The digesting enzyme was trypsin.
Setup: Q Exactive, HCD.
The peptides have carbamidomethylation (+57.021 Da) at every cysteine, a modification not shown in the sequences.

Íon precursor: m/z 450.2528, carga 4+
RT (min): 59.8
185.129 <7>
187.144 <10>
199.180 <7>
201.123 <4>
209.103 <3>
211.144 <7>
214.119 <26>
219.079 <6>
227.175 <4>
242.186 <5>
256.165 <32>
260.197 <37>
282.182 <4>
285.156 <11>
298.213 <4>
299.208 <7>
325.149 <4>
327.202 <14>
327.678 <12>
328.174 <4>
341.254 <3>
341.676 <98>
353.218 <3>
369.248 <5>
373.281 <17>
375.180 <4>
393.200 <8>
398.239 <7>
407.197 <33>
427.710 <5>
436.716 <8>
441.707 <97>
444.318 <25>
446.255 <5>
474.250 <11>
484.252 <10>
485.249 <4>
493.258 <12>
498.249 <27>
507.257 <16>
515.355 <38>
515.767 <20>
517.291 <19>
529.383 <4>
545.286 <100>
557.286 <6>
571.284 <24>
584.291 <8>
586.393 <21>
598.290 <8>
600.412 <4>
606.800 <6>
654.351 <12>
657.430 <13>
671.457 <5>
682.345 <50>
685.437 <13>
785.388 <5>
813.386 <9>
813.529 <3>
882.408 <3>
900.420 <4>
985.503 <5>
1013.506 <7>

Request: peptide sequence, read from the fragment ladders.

From precursor m/z 450.2528 and charge 4+, the neutral mass comes to 1796.982 Da.

From a start of water plus a proton (19.018), the y ions read from the C-terminal end:
y2 260.197: +241.179 = perhaps K + L/I (order unknown)
y3 373.281: +113.084 = L/I
y4 444.318: +71.037 = A
y5 515.355: +71.037 = A
y6 586.393: +71.038 = A
y7 657.430: +71.037 = A
Last y -> MH+ (whole peptide): 1140.56 = an unassigned stretch

The b ions, taken from the N-terminus, build up from a proton (1.007):
b(n) 375.180: +374.173 = an unassigned stretch
b(n) 474.250: +99.070 = V
b(n) 545.286: +71.036 = A
b(n) 682.345: +137.059 = H
b(n) 813.386: +131.041 = M
b(n) 900.420: +87.034 = S
b(n) 1013.506: +113.086 = L/I

Given the precursor mass, the b ion at 1013.506 and the y ion at 657.430 break bonds that are 128.06 apart: Q

Reading, N- to C-terminus: [374.173]VAHMSLQAAAAL[241.179] (unresolved stretches are given as masses). L stands for leucine or isoleucine, which have the same mass.

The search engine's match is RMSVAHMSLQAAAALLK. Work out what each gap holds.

- RMS: calculated 374.174, observed 374.173
- LK: calculated 241.179, observed 241.179
The whole peptide comes to 1796.975 Da, against 1796.982 measured.

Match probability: 99%
Ions assigned:
ion	m/z
b(5)	545.286
b(6)++	341.676
b(8)-H2O++	441.707
b(6)	682.345
y(5)	515.355
y(2)	260.197
b(7)++	407.197
internal AAL	256.165
b(9)-H2O++	498.249
internal AAA	214.119
y(4)	444.318
b(10)++	571.284
y(6)	586.393
a(5)	517.291
y(3)	373.281
b(9)++	507.257
internal AAAL	327.202
y(7)	657.430
a(6)	654.351
b(4)	474.250
internal AAAA	285.156
y(3)++	187.144
b(7)	813.386
b(11)-NH3++	598.290
internal AL	185.129
internal LL-CO	199.180
b(9)	1013.506
internal MS	219.079
b(11)++	606.800
y(2)-H2O	242.186
a(4)	446.255
a(9)	985.503
a(7)	785.388
internal AALL	369.248
b(3)	375.180
b(8)	900.420
internal SL	201.123
internal ALL	298.213
internal LL	227.175
internal AH	209.103
b(8)-H2O	882.408